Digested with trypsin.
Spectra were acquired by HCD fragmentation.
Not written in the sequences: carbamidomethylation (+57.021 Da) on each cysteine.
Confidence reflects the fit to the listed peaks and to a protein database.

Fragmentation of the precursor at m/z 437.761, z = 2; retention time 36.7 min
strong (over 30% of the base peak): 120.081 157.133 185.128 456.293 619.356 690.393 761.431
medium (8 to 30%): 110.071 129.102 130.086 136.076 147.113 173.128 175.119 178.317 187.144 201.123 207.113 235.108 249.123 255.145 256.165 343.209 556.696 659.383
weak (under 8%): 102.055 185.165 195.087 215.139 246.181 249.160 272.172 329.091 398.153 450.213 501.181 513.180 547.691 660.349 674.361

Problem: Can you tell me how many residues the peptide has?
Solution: Number of residues: 8.

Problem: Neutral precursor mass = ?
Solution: Subtract 1.00728 from the m/z and multiply the result by 2: 873.507 Da.

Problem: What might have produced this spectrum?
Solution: LAAYIAPR
Assignment confidence: confident
Other possibilities: -

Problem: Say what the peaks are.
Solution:
690.393	y6
185.128	b2
456.293	y4
761.431	y7
157.133	a2
619.356	y5
343.209	y3
136.076	immonium Y
255.145	y2-NH3
207.113	internal-AY-CO
256.165	b3
175.119	y1
235.108	internal-AY
272.172	y2

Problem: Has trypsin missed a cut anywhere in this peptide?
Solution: None.